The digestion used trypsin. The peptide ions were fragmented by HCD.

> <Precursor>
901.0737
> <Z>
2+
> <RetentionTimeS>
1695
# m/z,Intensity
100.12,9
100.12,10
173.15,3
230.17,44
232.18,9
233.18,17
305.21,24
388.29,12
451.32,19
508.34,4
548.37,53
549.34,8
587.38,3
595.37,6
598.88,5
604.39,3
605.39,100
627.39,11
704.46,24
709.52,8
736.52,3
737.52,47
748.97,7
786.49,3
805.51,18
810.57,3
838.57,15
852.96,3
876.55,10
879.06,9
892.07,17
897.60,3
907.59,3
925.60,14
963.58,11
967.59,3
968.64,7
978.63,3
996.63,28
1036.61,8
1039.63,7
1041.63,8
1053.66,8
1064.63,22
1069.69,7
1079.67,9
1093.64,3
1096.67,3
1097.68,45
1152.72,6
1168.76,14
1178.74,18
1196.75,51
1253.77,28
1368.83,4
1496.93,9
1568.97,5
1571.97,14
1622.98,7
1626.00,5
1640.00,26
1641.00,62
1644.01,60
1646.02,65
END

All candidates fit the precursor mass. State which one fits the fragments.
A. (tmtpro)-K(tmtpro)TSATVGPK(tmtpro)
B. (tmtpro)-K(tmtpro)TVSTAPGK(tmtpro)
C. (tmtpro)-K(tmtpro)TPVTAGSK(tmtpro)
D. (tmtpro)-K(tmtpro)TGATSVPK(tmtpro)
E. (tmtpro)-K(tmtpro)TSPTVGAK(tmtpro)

A

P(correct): 99%
Peak labels: 305.21 = whole tag | 451.32 = y1 | 548.37 = y2 | 549.34 = b5++ | 587.38 = y3-H2O | 598.88 = b6++ | 605.39 = y3 | 627.39 = b7++ | 704.46 = y4 | 709.52 = a1 | 737.52 = b1 | 805.51 = y5 | 810.57 = a2 | 838.57 = b2 | 876.55 = y6 | 892.07 = prec-H2O++ | 897.60 = a3 | 907.59 = b3-H2O | 925.60 = b3 | 963.58 = y7 | 968.64 = a4 | 978.63 = b4-H2O | 996.63 = b4 | 1064.63 = y8 | 1069.69 = a5 | 1079.67 = b5-H2O | 1097.68 = b5 | 1168.76 = a6 | 1178.74 = b6-H2O | 1196.75 = b6 | 1253.77 = b7